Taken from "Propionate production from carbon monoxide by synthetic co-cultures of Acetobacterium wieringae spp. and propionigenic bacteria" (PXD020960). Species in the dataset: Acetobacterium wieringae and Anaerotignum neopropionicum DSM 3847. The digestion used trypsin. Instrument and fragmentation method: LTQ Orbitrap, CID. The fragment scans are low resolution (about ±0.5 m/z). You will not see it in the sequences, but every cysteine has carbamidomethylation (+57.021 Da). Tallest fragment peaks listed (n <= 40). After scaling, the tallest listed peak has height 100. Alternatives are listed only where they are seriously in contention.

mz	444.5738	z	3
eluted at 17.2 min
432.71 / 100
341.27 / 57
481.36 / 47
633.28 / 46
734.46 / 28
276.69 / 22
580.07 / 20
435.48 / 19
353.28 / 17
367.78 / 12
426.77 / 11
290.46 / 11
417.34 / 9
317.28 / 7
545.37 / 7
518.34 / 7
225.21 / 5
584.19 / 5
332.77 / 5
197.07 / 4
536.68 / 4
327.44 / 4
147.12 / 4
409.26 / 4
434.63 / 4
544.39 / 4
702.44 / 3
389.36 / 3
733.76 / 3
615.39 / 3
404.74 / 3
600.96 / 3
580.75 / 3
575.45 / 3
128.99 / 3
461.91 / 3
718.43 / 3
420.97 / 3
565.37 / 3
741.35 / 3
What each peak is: 147.12 (y1), 225.21 (b2-H2O), 317.28 (y5++), 341.27 (b6-H2O++), 353.28 (b3-H2O), 367.78 (y6++), 389.36 (y3), 417.34 (y7++), 481.36 (y8++), 518.34 (y4), 545.37 (y9++), 633.28 (y5), 734.46 (y6)
Best hit: EIQKVTDEEIK 99%
Modified residues: none; Elemental formula: C57H98N14O22; Calculated mass: 1330.6980 Da; Precursor mass error: +1.2 ppm; Bond coverage: 8 of 10; From protein: Ribosome-recycling factor (frr, A0A1F2PEK9); Protein positions: 159-169; Organism: Acetobacterium wieringae; Neutral mass: 1330.700 Da; Stretches of unproven order: E1-I2, E9-I10